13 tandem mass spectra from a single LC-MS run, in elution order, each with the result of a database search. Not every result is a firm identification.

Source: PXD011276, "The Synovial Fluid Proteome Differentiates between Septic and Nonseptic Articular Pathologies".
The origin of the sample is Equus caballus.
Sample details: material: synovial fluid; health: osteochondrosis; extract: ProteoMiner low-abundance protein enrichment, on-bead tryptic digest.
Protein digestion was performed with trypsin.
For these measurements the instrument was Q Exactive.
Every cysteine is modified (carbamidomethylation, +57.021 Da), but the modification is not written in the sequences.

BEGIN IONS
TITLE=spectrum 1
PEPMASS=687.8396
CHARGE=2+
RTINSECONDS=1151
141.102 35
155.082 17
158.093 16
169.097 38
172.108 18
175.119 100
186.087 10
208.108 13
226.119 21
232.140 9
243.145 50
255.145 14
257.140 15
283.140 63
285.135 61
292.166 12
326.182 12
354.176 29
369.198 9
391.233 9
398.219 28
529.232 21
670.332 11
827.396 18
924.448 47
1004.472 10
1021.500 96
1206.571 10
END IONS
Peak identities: y1 +R = 175.119; y2 +G = 232.140; y3 +H = 369.198; y4 +C = 529.232; y8 = 827.396; y9 +P = 924.448; y10 +P = 1021.500; y12 +GQ = 1206.571; b2 +AP = 169.097; b3 +G = 226.119; b4 +Q = 354.176; y1-NH3 = 158.093; y10-NH3 = 1004.472; b3-H2O = 208.108; a2 = 141.102; a4 = 326.182; int. PG = 155.082; int. GQ = 186.087; int. PGQ = 283.140
Match: APGQPPGGALCHGR [0.99]

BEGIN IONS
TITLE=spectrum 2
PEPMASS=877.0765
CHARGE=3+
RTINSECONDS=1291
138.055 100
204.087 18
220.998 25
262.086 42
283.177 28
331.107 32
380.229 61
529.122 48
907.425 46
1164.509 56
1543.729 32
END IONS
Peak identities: y8 = 907.425; y10 +PC = 1164.509; y14 = 1543.729; b2 +TC = 262.086; b3-H2O = 331.107; int. PGK = 283.177; int. PPGK = 380.229
Match: TCSAPEPSKQPPGKPCPGSAYEQR [0.60]; alternatively anything else [0.40]

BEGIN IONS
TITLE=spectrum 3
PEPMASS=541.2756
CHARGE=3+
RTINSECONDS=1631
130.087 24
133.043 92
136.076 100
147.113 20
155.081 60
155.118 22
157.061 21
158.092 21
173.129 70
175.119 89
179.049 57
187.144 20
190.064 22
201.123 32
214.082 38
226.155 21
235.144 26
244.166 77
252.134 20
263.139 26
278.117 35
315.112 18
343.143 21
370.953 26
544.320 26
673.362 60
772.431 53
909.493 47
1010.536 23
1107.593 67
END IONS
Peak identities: y1 +R = 175.119; y5 = 544.320; y6 +E = 673.362; y7 +V = 772.431; y8 +H = 909.493; y9 +T = 1010.536; y10 +P = 1107.593; b2 +IS = 201.123; y1-NH3 = 158.092; b3-H2O = 343.143; a2 = 173.129; int. GP = 155.081; int. GPP = 252.134; int. CGP = 315.112; Imm-C(cam) = 133.043
Match: ISCGPPTHVENAIAR [0.99]

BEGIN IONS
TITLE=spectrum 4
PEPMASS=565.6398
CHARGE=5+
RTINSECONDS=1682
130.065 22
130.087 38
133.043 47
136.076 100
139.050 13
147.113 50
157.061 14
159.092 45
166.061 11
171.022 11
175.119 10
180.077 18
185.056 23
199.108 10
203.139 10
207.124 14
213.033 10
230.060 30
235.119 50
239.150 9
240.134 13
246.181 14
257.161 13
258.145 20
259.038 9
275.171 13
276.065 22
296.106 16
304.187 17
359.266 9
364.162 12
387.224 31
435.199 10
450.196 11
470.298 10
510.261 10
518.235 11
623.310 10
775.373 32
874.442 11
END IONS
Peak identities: y1 +K = 147.113; y2 +Q = 275.171; y6 = 775.373; y7 +V = 874.442; b2 +CD = 276.065; y1-NH3 = 130.087; y2-H2O = 257.161; y2-NH3 = 258.145; a1 = 133.043; int. PH-CO = 207.124; int. PH = 235.119; int. PHE = 364.162; int. PHEA = 435.199; Imm-Y = 136.076; Imm-W = 159.092
Match: CDPHEATCYDDGKTYHVGEQWQK [0.60]; alternatively anything else [0.40]

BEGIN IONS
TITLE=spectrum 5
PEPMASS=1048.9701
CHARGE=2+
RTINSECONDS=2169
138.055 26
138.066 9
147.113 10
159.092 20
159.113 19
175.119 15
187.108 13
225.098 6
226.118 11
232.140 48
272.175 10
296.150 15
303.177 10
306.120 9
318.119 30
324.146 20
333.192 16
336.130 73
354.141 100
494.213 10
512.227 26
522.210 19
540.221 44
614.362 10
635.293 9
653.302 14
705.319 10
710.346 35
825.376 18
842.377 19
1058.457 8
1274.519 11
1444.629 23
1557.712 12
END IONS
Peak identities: y1 +K = 147.113; y2 +W = 333.192; y5 +ENE = 705.319; y6 +H = 842.377; y8 +SE = 1058.457; y10 +TD = 1274.519; y12 +GL = 1444.629; y13 +I = 1557.712; b3 +ESH = 354.141; b4 +W = 540.221; b5 +I = 653.302; b3-H2O = 336.130; b4-H2O = 522.210; b5-H2O = 635.293; a4 = 512.227; int. SH = 225.098; int. HW-CO = 296.150; int. HW = 324.146; Imm-W = 159.092
Match: ESHWIGLTDSEHENEWK [0.99]

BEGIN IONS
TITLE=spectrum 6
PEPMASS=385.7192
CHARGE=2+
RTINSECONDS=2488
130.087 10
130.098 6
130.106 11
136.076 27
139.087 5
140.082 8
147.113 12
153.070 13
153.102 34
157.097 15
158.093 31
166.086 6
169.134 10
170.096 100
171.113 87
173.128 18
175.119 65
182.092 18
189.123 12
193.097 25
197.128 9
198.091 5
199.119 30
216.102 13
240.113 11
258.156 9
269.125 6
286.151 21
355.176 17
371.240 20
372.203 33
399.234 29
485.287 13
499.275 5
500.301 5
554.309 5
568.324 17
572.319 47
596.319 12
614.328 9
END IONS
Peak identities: -
Match: not identified

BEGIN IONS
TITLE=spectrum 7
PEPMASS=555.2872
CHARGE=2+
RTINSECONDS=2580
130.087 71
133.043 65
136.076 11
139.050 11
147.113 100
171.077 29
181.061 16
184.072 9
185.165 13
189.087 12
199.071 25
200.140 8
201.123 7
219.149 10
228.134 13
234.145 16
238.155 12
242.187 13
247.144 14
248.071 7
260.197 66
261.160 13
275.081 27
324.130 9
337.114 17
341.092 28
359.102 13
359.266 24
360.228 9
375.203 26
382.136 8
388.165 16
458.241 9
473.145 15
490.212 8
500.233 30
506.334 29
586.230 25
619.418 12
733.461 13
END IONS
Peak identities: y1 +K = 147.113; y2 +L = 260.197; y3 +V = 359.266; y4 +F = 506.334; y5 +L = 619.418; y6 +N = 733.461; y1-NH3 = 130.087; y2-H2O = 242.187; b2-H2O = 199.071; b3-H2O = 359.102; b4-H2O = 473.145; b5-H2O = 586.230; a2 = 189.087; int. NL-CO = 200.140; int. FV-CO = 219.149; int. NL = 228.134; int. FV = 247.144; int. SC = 248.071; int. LF = 261.160; int. CN = 275.081; int. LFV = 360.228; int. NLF = 375.203; int. CNL = 388.165; Imm-C(cam) = 133.043
Match: ESCNLFVLK [0.99]

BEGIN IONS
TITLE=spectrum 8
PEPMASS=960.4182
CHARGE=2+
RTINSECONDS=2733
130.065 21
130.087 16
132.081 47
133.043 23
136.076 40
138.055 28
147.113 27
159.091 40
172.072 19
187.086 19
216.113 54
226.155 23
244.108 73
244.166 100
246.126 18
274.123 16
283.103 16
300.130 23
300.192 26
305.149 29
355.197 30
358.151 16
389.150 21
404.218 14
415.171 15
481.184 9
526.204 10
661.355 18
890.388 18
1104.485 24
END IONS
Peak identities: y1 +K = 147.113; y2 +P = 244.166; y7 = 890.388; y9 +DV = 1104.485; b2 +GW = 244.108; b3 +N = 358.151; b4 +G = 415.171; y1-NH3 = 130.087; y2-H2O = 226.155; y3-H2O = 355.197; b5-NH3 = 526.204; a2 = 216.113; int. NG = 172.072; int. CL-CO = 246.126; int. CL = 274.123; int. NGQ = 300.130; int. CLD = 389.150; Imm-C(cam) = 133.043; Imm-W = 159.091
Match: GWNGQCLDVDECLEPK [0.90]

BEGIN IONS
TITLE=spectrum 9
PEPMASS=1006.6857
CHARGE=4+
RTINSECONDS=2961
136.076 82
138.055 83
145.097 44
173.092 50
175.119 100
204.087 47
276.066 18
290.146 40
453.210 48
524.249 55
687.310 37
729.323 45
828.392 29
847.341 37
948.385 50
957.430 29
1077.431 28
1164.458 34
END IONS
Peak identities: y1 +R = 175.119; y2 +D = 290.146; y3 +Y = 453.210; y4 +A = 524.249; y5 +Y = 687.310; y6 +C = 847.341; y7 +T = 948.385; y8 +E = 1077.431; y9 +S = 1164.458; b6 = 729.323; b7 +V = 828.392; b8 +E = 957.430; int. TA-CO = 145.097; int. TA = 173.092; int. CD = 276.066; Imm-Y = 136.076
Match: KCDPVEVELDNQVVTASQSNICDEESETCYAYDR [0.90]

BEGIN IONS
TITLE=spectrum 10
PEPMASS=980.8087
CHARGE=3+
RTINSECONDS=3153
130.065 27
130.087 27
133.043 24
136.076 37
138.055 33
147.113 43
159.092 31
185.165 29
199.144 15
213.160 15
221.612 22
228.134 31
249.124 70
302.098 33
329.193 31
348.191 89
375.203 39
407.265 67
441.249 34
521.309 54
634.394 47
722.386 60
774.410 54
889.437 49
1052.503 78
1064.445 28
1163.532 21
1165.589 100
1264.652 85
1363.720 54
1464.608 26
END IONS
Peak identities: y1 +K = 147.113; y6 = 774.410; y7 +D = 889.437; y8 +Y = 1052.503; y9 +L = 1165.589; y10 +V = 1264.652; y11 +V = 1363.720; b9 = 1064.445; b13 = 1464.608; y1-NH3 = 130.087; int. LV-CO = 185.165; int. VV = 199.144; int. LV = 213.160; int. DGE = 302.098; Imm-C(cam) = 133.043; Imm-Y = 136.076
Match: KCSNCLETAVDGELVVLYDVNREEK [0.90]

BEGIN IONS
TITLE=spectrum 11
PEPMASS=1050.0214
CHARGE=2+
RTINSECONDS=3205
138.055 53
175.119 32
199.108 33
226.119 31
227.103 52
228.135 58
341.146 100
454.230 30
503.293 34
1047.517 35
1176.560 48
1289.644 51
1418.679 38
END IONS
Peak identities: y1 +R = 175.119; y4 +TNI = 503.293; y8 = 1047.517; y9 +E = 1176.560; y10 +L = 1289.644; y11 +E = 1418.679; b2 +LN = 228.135; b4 +PE = 454.230; int. PE-CO = 199.108; int. PE = 227.103; int. NPE = 341.146
Match: LNPENLELEQTWETNIR [0.99]

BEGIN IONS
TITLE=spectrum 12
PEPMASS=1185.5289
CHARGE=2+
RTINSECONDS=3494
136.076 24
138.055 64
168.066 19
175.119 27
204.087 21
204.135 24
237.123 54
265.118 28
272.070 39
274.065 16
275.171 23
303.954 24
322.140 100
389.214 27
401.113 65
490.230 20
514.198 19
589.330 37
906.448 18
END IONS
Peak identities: y2 +GK = 204.135; y3 +A = 275.171; y4 +N = 389.214; y6 +SL = 589.330; y9 +TSE = 906.448; b2 +TY = 265.118; b3 +G = 322.140; a2 = 237.123; Imm-Y = 136.076
Match: TYGMFSVDFTDEATSESLNAGK [0.90]

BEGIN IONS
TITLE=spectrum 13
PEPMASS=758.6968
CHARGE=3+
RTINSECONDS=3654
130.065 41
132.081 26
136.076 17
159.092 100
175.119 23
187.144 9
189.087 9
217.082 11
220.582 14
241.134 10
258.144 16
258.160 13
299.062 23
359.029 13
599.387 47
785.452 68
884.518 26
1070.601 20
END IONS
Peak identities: y1 +R = 175.119; y5 = 599.387; y7 +GE = 785.452; y8 +V = 884.518; y9 +W = 1070.601; b2 +SE = 217.082; a2 = 189.087; Imm-W = 159.092
Match: SEEGDAGCGELVWVGEPLTLR [0.90]